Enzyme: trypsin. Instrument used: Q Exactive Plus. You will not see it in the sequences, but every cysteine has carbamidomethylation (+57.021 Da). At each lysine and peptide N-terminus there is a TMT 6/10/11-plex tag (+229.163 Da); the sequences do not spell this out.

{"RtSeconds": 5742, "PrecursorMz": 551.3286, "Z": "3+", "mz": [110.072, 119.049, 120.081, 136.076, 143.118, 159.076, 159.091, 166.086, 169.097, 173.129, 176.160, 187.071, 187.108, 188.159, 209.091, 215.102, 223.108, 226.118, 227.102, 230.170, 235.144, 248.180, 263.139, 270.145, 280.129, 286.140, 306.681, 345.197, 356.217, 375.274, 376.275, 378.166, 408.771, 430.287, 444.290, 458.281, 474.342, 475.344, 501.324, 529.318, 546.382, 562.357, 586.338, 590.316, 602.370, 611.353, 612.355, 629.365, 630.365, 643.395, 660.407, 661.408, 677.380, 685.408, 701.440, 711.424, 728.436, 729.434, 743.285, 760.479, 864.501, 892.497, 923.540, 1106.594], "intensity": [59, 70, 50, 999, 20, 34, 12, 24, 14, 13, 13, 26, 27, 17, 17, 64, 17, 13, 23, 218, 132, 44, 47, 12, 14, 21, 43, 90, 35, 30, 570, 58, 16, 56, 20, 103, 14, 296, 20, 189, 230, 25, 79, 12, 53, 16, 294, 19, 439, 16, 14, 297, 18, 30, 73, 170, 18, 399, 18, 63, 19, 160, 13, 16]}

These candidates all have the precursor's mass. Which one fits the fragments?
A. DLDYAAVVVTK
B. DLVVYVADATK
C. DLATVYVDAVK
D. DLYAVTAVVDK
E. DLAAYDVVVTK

The peptide is DLATVYVDAVK (C). Matched b and y ions by option: 3 for A, 3 for B, 13 for C, 5 for D and 4 for E.

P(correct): 99%
Peak labels:
136.08	Imm-Y
159.08	int DA-CO
187.07	int DA
187.11	int VD-CO
215.10	int VD
230.17	intact tag
235.14	int VY-CO
263.14	int VY
286.14	int VDA
345.20	b1
376.28	y1
378.17	int YVD
430.29	a2
458.28	b2
475.34	y2
501.32	a3
529.32	b3
546.38	y3
602.37	a4
612.36	b4-H2O
630.37	b4
643.40	y4-H2O
661.41	y4
701.44	a5
711.42	b5-H2O
729.43	b5
760.48	y5
864.50	a6
892.50	b6
923.54	y6
1106.59	b8